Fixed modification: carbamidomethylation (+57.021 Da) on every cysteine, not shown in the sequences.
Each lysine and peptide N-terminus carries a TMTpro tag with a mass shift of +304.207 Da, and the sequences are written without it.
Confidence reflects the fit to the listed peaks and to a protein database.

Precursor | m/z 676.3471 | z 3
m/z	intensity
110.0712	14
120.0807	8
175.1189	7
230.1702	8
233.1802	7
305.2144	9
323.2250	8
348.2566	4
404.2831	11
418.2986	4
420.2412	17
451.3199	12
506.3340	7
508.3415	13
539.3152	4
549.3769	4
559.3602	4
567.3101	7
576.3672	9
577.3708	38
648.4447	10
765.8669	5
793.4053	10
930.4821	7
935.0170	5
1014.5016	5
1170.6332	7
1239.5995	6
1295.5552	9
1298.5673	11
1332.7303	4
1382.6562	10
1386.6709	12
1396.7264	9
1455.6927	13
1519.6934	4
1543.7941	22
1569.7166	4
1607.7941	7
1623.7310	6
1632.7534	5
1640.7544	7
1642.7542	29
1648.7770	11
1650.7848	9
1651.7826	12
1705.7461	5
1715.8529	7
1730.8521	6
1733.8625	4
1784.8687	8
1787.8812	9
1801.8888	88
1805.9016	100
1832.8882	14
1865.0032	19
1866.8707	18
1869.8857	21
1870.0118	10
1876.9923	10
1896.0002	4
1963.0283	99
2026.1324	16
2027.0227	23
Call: DFPELTM[+15.9949]EVDGK, carrying a sodium ion in place of a proton (+21.982 Da) at an undetermined site - doubtful
Labelled peaks: 120.0807 F immonium, 305.2144 tag ion, 420.2412 b1+, 451.3199 y1+, 508.3415 y2+, 539.3152 a2+, 567.3101 b2+, 793.4053 b4+, 1170.6332 y8-CH4SO+, 1396.7264 y10-CH4SO+, 1455.6927 b10-CH4SO+, 1519.6934 b10+, 1543.7941 y11-CH4SO+, 1607.7941 y11+, 2027.0227 parent+

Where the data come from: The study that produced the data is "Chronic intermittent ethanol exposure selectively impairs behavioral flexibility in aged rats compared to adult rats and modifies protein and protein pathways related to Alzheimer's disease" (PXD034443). The sample was sourced from Rattus norvegicus. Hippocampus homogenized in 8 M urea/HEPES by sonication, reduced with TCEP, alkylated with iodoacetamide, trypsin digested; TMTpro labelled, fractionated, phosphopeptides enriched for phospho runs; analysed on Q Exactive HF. The sample: material: hippocampus; time: aged (70 weeks old at start); tmt mix: ethanol gavage and water gavage rats; fraction: 17. The enzyme used for digestion was trypsin. MS/MS acquired on Q Exactive HF.